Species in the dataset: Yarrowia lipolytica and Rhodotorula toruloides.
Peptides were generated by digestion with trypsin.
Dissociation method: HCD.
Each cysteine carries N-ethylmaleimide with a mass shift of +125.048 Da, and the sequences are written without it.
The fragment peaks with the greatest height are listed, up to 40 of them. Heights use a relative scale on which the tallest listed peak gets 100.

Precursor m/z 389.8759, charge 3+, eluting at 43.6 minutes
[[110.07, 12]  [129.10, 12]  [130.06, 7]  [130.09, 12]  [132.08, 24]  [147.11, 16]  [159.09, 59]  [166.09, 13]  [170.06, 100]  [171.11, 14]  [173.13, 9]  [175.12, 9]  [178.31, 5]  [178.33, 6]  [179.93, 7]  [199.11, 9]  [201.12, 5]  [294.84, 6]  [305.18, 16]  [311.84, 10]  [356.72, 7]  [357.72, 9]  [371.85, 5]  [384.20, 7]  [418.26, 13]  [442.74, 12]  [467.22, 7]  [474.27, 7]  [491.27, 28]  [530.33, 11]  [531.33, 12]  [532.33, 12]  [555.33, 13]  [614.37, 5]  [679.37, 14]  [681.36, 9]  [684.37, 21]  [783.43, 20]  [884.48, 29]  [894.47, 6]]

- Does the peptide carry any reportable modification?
  No, nothing to report.

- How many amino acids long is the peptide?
  Number of residues: 10.

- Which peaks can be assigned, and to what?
  imm. H = 110.07, y1-18 = 129.10, y1-17 = 130.09, y1 = 147.11, imm. W = 159.09, int. PT-28 = 171.11, int. PT = 199.11, y2-17 = 201.12, y3 = 305.18, precursor-17^3+ = 384.20, y4 = 418.26, y8^2+ = 442.74, int. TVEH = 467.22, y9^2+ = 491.27, y5 = 555.33, y6 = 684.37, y7 = 783.43, y8 = 884.48

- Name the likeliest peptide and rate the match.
  WPTVEHLSAK, 99%

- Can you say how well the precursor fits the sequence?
  Taking 389.8767 as the calculated m/z, the error equals -2.2 ppm.